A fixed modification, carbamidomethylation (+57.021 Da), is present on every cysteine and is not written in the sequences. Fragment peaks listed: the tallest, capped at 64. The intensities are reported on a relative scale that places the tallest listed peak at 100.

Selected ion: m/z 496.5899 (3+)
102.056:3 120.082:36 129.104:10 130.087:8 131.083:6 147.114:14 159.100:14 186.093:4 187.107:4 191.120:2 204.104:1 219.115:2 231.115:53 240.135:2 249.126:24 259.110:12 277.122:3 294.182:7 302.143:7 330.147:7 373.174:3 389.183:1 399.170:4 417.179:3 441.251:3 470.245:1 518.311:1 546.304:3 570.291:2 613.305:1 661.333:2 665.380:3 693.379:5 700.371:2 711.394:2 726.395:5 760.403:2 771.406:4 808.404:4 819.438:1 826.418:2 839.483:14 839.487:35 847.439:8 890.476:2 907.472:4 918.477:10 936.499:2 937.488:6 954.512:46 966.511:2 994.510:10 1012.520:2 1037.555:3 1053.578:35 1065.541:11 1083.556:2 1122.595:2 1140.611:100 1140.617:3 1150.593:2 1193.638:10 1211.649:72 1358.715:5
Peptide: EFASVDIREFFK
How sure: very strong
Calculated monoisotopic mass: 1486.7456 Da
Protein: soluble epoxide hydrolase (E5676_scaffold655G001190, A0A5A7TNE2)
Location: 197-208
Species: Cucumis melo
Explained peaks:
147.114  y1
294.182  y2
441.251  y3
570.291  y4
726.395  y5
839.483  y6
954.512  y7
1053.578  y8
1140.611  y9
1211.649  y10
1358.715  y11
277.122  b2
918.477  b8
129.104  y1-18
130.087  y1-17
936.499  y7-18
937.488  y7-17
1122.595  y9-18
1193.638  y10-18
259.110  b2-18
330.147  b3-18
417.179  b4-18
102.056  a1
249.126  a2
890.476  a8
187.107  SV internal
191.120  FA-28 internal
219.115  FA internal
373.174  ASVD internal
546.304  IREF internal
120.082  F immonium

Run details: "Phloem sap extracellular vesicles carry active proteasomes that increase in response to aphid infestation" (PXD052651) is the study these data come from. Sample: Cucumis melo var. momordica. Sample conditions: material: phloem sap extracellular vesicles. Digested with trypsin. Tandem mass spectra were obtained on TripleTOF 5600.